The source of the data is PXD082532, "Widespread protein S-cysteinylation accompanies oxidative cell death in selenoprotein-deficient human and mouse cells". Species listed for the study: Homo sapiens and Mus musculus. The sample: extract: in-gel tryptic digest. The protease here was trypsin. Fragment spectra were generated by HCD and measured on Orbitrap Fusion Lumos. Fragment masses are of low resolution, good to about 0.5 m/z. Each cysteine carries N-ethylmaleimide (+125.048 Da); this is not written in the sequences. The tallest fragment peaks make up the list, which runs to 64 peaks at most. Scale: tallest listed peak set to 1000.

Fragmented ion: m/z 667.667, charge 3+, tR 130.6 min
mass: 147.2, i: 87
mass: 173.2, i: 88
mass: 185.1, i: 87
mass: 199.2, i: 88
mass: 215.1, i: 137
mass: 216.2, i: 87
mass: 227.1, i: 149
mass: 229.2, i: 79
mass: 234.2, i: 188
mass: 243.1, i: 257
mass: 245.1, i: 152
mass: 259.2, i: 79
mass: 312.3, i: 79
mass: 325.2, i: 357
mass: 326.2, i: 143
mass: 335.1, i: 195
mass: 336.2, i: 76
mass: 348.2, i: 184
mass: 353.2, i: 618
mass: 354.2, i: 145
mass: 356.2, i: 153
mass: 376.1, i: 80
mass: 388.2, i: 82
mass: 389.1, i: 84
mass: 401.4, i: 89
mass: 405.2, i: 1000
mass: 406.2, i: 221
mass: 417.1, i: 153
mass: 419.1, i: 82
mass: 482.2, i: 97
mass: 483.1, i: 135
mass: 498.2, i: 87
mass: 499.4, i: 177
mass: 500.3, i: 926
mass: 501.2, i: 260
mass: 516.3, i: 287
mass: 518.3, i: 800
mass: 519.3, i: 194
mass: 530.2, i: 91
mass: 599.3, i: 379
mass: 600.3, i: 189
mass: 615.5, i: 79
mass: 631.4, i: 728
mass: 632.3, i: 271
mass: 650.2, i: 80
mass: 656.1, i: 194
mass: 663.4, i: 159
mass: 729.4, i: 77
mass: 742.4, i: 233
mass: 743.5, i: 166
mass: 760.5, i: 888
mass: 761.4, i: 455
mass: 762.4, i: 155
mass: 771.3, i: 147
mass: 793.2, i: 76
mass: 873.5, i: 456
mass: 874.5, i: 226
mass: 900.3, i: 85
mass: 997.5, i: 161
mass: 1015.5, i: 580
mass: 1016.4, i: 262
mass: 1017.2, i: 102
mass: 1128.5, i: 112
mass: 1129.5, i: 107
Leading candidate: (+42.01)-FYFVGDEDLLEIIGNSK, probability 75%
Measured neutral mass: 1999.979 Da
Interpreted peaks: {"147.2": "y1", "234.2": "y2", "348.2": "y3", "405.2": "y4", "518.3": "y5", "631.4": "y6", "760.5": "y7", "873.5": "y8", "353.2": "b2", "500.3": "b3", "599.3": "b4", "771.3": "b6", "900.3": "b7", "1015.5": "b8", "1128.5": "b9", "388.2": "y4-NH3", "335.1": "b2-H2O", "482.2": "b3-H2O", "997.5": "b8-H2O", "499.4": "b8-H2O^2", "325.2": "a2", "354.2": "b2 isotope", "406.2": "y4 isotope", "519.3": "y5 isotope", "600.3": "b4 isotope", "632.3": "y6 isotope", "761.4": "y7 isotope", "874.5": "y8 isotope", "1016.4": "b8 isotope"}